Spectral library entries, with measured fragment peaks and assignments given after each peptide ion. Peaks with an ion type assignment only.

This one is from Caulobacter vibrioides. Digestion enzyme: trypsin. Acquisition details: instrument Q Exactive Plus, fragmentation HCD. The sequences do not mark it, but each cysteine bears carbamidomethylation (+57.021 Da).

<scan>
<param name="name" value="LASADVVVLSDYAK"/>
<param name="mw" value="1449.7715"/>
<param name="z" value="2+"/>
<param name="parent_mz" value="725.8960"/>
<MZ>129.103 131.081 136.076 147.113 157.134 159.076 185.128 218.149 254.150 272.160 274.102 314.171 325.186 345.139 373.172 381.211 458.223 496.236 539.284 583.274 696.354 795.425 894.491 993.553 1091.551 1108.583 1179.626 1266.645</MZ>
<I>26 11 27 11 93 12 82 8 28 14 41 8 7 10 25 12 9 13 11 42 44 60 100 31 9 29 11 30</I>
<ion>"y1-H2O" "internal AS-CO" "Imm-Y" "y1" "a2" "internal AS" "b2" "y2" "b3-H2O" "b3" "internal SAD" "internal DVV" "b4-H2O" "internal ASAD" "internal SADV" "y3" "b5" "y4" "b6-H2O" "y5" "y6" "y7" "y8" "y9" "y10-NH3" "y10" "y11" "y12"</ion>
</scan>
Estimated probability: 99%

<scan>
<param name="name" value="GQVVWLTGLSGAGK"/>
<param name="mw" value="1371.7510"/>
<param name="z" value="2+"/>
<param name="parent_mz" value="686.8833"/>
<MZ>159.091 169.061 186.087 204.134 285.156 332.194 419.222 589.327 690.380 803.459 989.538 1088.607 1187.676</MZ>
<I>4 24 100 5 56 5 14 16 25 22 32 18 7</I>
<ion>"Imm-W" "b2-NH3" "b2" "y2" "b3" "y4" "y5" "y7" "y8" "y9" "y10" "y11" "y12"</ion>
</scan>
Estimated probability: 99%

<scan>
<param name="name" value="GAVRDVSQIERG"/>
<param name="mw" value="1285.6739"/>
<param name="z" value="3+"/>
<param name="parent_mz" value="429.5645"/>
<MZ>101.071 102.055 129.066 232.141 292.663 361.183 474.267 499.261 570.336 571.297 579.813 585.300 598.333 602.325 667.353 685.366 689.355 813.415</MZ>
<I>92 17 47 43 14 73 100 53 27 27 27 45 44 30 27 23 19 17</I>
<ion>"a2" "Imm-E" "b2" "y2" "y5-H2O++" "y3" "y4" "b5" "a6" "y10-NH3++" "y10++" "y5-NH3" "b6" "y5" "b7-H2O" "b7" "y6" "b8"</ion>
</scan>
Estimated probability: 99%

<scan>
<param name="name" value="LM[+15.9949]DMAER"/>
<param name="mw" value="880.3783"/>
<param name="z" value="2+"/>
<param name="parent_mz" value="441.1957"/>
<MZ>84.045 86.097 88.040 102.055 104.053 112.087 158.093 175.119 197.128 261.125 352.656 375.198 384.653 506.241 621.266 704.303 768.299</MZ>
<I>11 100 5 17 30 7 3 40 4 3 3 4 3 8 21 12 14</I>
<ion>"Imm-E-H2O" "Imm-L/I" "Imm-D" "Imm-E" "Imm-M" "Imm-R-NH3" "y1-NH3" "y1" "b2-CH4SO" "b2" "y6-CH4SO++" "y3" "y6++" "y4" "y5" "y6-CH4SO" "y6"</ion>
</scan>
Estimated probability: 99%

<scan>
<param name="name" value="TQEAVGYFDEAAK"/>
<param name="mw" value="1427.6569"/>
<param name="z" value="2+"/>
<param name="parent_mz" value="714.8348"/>
<MZ>101.071 102.055 120.081 129.102 130.086 136.076 143.081 147.112 173.092 201.086 202.118 212.103 213.087 218.149 221.091 230.113 258.107 282.143 289.187 300.154 329.145 341.145 342.130 359.156 392.143 400.216 412.180 413.162 418.230 430.192 483.186 512.238 533.256 680.327 706.325 843.385 900.409 999.476 1070.516 1181.537 1199.558</MZ>
<I>7 2 16 10 2 7 4 7 10 6 7 11 10 7 2 100 6 2 14 2 5 4 8 33 2 2 5 7 14 23 2 2 9 14 2 12 67 28 23 7 32</I>
<ion>"Imm-Q" "Imm-E" "Imm-F" "y1-H2O" "y1-NH3" "Imm-Y" "internal AA" "y1" "internal EA-CO" "internal EA" "a2" "b2-H2O" "b2-NH3" "y2" "internal GY" "b2" "internal QE" "internal EAV-H2O" "y3" "internal EAV" "internal QEA" "b3-H2O" "b3-NH3" "b3" "internal FDE" "y4-H2O" "b4-H2O" "b4-NH3" "y4" "b4" "internal GYFD" "b5-NH3" "y5" "y6" "parent-NH3++" "y7" "y8" "y9" "y10" "y11-H2O" "y11"</ion>
</scan>
Estimated probability: 99%